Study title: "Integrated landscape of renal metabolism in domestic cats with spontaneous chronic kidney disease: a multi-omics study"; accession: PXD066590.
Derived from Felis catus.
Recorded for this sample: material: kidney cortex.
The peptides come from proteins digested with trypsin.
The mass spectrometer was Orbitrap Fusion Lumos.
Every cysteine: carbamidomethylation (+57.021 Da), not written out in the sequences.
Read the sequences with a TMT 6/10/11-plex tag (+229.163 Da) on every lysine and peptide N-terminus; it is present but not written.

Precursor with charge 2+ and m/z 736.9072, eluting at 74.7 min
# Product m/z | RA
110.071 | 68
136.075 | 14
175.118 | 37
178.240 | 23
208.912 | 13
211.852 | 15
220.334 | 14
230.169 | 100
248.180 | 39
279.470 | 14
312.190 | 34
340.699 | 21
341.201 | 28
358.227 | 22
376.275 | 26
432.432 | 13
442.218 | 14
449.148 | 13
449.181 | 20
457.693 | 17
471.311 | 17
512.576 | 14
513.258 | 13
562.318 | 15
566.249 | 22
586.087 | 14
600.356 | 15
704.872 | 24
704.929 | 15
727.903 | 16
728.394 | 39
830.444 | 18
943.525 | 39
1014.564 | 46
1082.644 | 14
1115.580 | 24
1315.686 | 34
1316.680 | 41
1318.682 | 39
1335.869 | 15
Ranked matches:
1. QIEETLAHFR [0.99]
Chemical formula: C63[13C]4H106N17[15N]O19
Precursor error: +0.8 ppm
Bonds covered: 7 of 9
Assigned peaks: 175.118 y1 +R; 1115.580 y9; 358.227 b1 +Q; 471.311 b2 +I; 600.356 b3 +E; 830.444 b5 +ET; 943.525 b6 +L; 1014.564 b7 +A; 442.218 y3-NH3; 513.258 y4-NH3; 727.903 precursor-H2O(2+); 728.394 precursor-NH3(2+); 110.071 imm. H; 230.169 whole tag